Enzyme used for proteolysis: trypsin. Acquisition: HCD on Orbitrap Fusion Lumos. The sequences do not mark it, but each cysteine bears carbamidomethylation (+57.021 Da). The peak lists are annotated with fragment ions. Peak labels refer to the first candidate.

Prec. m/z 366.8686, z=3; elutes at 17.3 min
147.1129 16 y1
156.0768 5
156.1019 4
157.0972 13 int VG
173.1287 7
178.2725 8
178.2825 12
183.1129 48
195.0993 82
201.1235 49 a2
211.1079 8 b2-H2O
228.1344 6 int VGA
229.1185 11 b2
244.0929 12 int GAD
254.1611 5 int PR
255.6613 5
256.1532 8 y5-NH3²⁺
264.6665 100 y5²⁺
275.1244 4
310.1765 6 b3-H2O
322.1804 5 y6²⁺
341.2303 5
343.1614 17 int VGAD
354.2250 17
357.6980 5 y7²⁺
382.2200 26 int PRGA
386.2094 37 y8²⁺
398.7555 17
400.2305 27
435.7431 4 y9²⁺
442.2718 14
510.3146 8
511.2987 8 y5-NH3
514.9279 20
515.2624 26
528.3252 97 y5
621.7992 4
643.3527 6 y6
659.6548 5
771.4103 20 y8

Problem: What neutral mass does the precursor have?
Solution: The neutral mass is 1097.584 Da, from (m/z − 1.00728) × 3.

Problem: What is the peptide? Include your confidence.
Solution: EVVGADPRGAK [very strong, 99%]

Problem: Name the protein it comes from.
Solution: Transcriptional repressor NF-X1 (NFX1, Q12986, Homo sapiens), residues 157 to 167.

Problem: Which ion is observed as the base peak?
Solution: m/z 264.6665 corresponds to y5²⁺, i.e. the last 5 residues (PRGAK), charge 2+.

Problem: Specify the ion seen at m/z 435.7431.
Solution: The annotation at m/z 435.7431 is y9²⁺, which stands for the last 9 residues (VGADPRGAK), charge 2+.

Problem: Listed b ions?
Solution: b2.